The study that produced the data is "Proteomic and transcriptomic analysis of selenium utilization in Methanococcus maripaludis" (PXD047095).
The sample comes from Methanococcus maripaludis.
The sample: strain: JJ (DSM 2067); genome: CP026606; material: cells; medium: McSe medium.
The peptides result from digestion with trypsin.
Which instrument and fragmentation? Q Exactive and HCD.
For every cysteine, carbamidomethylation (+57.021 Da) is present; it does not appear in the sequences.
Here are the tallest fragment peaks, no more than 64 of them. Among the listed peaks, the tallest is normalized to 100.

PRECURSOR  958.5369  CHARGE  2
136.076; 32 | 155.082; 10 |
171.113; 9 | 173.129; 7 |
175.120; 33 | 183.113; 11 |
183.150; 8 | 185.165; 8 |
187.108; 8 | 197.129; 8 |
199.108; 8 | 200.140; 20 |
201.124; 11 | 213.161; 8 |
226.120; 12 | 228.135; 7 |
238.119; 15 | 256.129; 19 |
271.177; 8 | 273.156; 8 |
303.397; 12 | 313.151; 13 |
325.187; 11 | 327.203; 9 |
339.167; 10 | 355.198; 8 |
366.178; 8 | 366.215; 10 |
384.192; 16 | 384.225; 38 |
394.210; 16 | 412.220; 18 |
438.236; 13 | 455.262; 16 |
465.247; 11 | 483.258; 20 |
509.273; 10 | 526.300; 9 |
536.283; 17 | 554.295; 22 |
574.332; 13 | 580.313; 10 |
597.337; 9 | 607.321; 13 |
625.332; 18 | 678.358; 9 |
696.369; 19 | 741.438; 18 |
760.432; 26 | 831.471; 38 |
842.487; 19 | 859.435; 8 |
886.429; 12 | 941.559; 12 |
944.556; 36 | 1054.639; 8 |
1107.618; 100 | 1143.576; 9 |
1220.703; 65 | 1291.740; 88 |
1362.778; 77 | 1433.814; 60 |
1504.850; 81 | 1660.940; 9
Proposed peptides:
- GPTGVAAAAIYIASVLQGTR [confident, 99%]
Explained intensity: 78% | Cleavages seen: 14 of 19 | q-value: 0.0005 | Protein match: Transcription initiation factor IIB (tfb, Q6M176) | Location: 286-305 | Species: Methanococcus maripaludis | Observed mass: 1915.059 Da | Order taken from the database: G1-P2, S14-V15, L16-T19
Identified fragments: 136.076: immonium Y, 155.082: b2, 171.113: internal-VA, 175.120: y1, 185.165: internal-VL-CO, 187.108: internal-SV, 199.108: internal-PT, 213.161: internal-VL, 228.135: a3, 238.119: b3-H2O, 256.129: b3, 313.151: b4, 327.203: internal-AAAI, 355.198: internal-PTGV, 384.225: a5, 394.210: b5-H2O, 412.220: b5, 455.262: a6, 465.247: b6-H2O, 483.258: b6, 526.300: a7, 536.283: b7-H2O, 554.295: b7, 574.332: y5, 597.337: a8, 607.321: b8-H2O, 625.332: b8, 678.358: b9-H2O, 696.369: b9, 760.432: y7, 831.471: y8, 944.556: y9, 1107.618: y10, 1220.703: y11, 1291.740: y12, 1362.778: y13, 1433.814: y14, 1504.850: y15, 1660.940: y17